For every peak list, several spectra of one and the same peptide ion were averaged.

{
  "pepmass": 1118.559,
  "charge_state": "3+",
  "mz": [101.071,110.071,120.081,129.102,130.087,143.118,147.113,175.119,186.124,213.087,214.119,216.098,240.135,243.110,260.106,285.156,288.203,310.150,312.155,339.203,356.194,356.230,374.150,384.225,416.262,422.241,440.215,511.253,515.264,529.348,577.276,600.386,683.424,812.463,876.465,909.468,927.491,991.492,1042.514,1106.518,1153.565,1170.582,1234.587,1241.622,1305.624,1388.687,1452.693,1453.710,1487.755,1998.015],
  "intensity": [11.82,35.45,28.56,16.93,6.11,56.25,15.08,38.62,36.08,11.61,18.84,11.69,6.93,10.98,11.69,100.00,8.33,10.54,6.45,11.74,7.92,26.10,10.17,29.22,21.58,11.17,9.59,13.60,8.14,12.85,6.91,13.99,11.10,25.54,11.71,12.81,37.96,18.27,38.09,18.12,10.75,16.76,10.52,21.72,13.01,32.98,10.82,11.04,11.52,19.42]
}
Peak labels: 101.07 immonium Q | 110.07 immonium H | 120.08 immonium F | 143.12 a2 | 175.12 y1 | 186.12 NV-CO internal | 213.09 PD internal | 214.12 NV internal | 243.11 QN internal | 260.11 MQ internal | 285.16 b3 | 288.20 y2 | 310.15 TAH internal | 312.16 PDV internal | 356.19 QNL internal | 356.23 a4 | 374.15 MQN internal | 384.23 b4 | 416.26 y4 | 440.22 PDVQ internal | 511.25 PDVQA internal | 515.26 b5 | 529.35 y5 | 600.39 y6 | 683.42 y7-CH4SO | 812.46 y8-CH4SO | 876.47 y8 | 927.49 y9-CH4SO | 991.49 y9 | 1042.51 y10-CH4SO | 1106.52 y10 | 1170.58 y11-CH4SO | 1234.59 y11 | 1241.62 y12-CH4SO | 1305.62 y12 | 1388.69 y13-CH4SO | 1452.69 y13 | 1453.71 y13 isotope | 1487.76 b14-NH3 | 1998.02 y19-CH4SO
Best hit: GLNVMQNLLTAHPDVQAVFAQN[Deamidated]DEM[Oxidation]ALGALR - 0.90
PTMs: deamidation on N22 and oxidation on M25; Molecular formula: C144H233N41O47S2; Monoisotopic mass: 3352.6544 Da; Bond coverage: 14 of 30; Protein: Ribose import binding protein RbsB (rbsB, P02925); Location: 194-224; Species: Escherichia coli; Residues the ladder does not order: G1-N3, Q6-V18, E24-M25, G28-A29

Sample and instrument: Material from Escherichia coli was analysed. The fragments were produced by HCD.